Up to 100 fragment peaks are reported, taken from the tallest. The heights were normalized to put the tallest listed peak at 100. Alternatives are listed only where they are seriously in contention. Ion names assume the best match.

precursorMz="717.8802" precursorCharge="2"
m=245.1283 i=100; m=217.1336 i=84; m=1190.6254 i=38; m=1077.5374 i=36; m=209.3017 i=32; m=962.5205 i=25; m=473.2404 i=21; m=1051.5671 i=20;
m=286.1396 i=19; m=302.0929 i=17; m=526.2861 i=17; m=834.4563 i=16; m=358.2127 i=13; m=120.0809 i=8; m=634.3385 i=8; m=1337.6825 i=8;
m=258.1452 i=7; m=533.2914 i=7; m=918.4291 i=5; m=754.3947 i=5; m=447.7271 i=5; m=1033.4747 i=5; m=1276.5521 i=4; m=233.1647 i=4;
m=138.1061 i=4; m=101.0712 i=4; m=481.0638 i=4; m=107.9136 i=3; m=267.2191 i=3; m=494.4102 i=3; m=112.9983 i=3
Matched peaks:
ion	m/z
y5+	533.2914
y6+	634.3385
y8+	834.4563
y10+	962.5205
y11+	1077.5374
y12+	1190.6254
y13+	1337.6825
b2+	245.1283
b3+	358.2127
b4+	473.2404
y2-H2O+	258.1452
a2+	217.1336
internal-IDG	286.1396
F immonium	120.0809
Top candidate: PFIDGATVTGTVEK (prob. 0.99)
PTMs: none
Monoisotopic mass: 1433.7402 Da
Explained intensity: 74%
Backbone bonds with an ion: 7 of 13
From protein: Large ribosomal subunit protein bL21 (rplU, A0A3Q8C9S8)
Location: 51-64
Order not shown by the fragments: G5-A6, T7-V8, G10-K14

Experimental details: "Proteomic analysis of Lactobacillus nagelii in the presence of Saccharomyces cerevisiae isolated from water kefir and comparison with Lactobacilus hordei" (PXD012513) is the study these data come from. Peptides were produced with trypsin as the protease. Precursors were fragmented using HCD; instrument: Q Exactive HF.